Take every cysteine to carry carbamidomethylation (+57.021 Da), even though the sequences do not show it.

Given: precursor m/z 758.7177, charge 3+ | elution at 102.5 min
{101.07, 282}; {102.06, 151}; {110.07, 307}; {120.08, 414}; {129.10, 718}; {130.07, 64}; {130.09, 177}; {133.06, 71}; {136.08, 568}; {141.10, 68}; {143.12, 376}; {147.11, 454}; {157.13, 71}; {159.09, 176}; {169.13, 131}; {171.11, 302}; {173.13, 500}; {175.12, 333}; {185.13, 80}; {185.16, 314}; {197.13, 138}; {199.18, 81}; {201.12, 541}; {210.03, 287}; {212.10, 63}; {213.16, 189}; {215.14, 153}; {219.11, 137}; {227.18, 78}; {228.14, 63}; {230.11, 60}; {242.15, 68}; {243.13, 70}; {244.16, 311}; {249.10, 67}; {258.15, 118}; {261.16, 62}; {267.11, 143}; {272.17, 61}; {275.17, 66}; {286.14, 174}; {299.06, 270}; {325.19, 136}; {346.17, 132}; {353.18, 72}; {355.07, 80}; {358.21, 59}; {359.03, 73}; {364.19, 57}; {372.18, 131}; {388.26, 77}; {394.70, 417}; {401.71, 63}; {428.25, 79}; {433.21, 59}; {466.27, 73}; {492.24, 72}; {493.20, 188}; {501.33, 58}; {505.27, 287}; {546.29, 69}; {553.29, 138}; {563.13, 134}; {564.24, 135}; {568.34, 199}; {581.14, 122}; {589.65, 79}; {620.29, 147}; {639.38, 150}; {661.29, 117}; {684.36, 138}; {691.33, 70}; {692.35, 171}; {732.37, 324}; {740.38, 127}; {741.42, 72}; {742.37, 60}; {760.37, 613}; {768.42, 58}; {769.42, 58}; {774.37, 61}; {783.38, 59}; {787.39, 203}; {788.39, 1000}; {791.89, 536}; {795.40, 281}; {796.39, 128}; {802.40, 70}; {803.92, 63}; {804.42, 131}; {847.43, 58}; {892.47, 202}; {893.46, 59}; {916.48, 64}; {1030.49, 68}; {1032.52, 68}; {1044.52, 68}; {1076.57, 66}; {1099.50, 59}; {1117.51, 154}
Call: TVYSLQPPSALSGGQPADTQTR
P(correct): 0.99
Runners-up: -
Mods: none; Molecular formula: C97H156N28O35; Monoisotopic mass: 2273.1288 Da; Error: +1.1 ppm; Share of listed intensity explained: 34%; Organism: Homo sapiens
Fragment assignments: 101.07: imm Q, 136.08: imm Y, 173.13: a2+, 175.12: y1+, 201.12: b2+, 258.15: LSG internal, 346.17: y6++, 353.18: PPSA internal, 364.19: b3+, 394.70: y7++, 433.21: b4-H2O+, 466.27: PPSAL internal, 492.24: YSLQ internal, 505.27: y4+, 546.29: b5-H2O+, 620.29: y5+, 691.33: y6+, 692.35: b6+, 783.38: y16-NH3++, 788.39: y7+, 791.89: y16++, 1030.49: y10+, 1044.52: b10+, 1099.50: y11-H2O+, 1117.51: y11+

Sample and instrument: The origin of the sample is Homo sapiens. The sample: strain: primary erythroid progenitor (CFU-E) cells; material: whole cell lysate; clinical group: healthy donor; treatment: unstimulated, growth factor deprived; method: label-free LC-MS/MS, Q Exactive. The enzyme used for digestion was trypsin. The data were collected using HCD fragmentation.